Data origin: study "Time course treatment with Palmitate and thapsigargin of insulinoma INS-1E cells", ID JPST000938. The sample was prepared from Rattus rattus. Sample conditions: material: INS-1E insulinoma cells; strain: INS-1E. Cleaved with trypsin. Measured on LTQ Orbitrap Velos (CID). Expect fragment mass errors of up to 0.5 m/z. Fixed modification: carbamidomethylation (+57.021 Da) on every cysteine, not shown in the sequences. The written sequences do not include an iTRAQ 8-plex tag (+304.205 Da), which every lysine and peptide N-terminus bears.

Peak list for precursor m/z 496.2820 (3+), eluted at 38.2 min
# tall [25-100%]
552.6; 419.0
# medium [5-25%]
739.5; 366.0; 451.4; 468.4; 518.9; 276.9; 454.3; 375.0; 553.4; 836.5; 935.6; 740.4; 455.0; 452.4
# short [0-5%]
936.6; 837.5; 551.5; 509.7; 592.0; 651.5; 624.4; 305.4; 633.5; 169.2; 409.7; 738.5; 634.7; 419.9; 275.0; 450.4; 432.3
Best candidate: FGDDPVTK, 0.99
PTMs: only the fixed ones
Molecular formula: C53[13C]14H107N15[15N]2O20
Calculated mass: 1485.8289 Da
Precursor error: -3.2 ppm
Intensity explained: 85%
Protein: Propionate--CoA ligase (Acss2, A0A8I6GJ11)
Location: 446-453
Precursor neutral mass: 1485.824 Da
Order not shown by the fragments: G2-D3
Identified fragments:
* 451.4 = y(1)
* 552.6 = y(2)
* 276.9 = y(2)++
* 651.5 = y(3)
* 375.0 = y(4)++
* 452.4 = b(1)
* 624.4 = b(3)
* 739.5 = b(4)
* 836.5 = b(5)
* 419.0 = b(5)++
* 935.6 = b(6)
* 468.4 = b(6)++
* 366.0 = y(4)-H2O++
* 553.4 = y(2) M+1
* 740.4 = b(4) M+1
* 837.5 = b(5) M+1
* 936.6 = b(6) M+1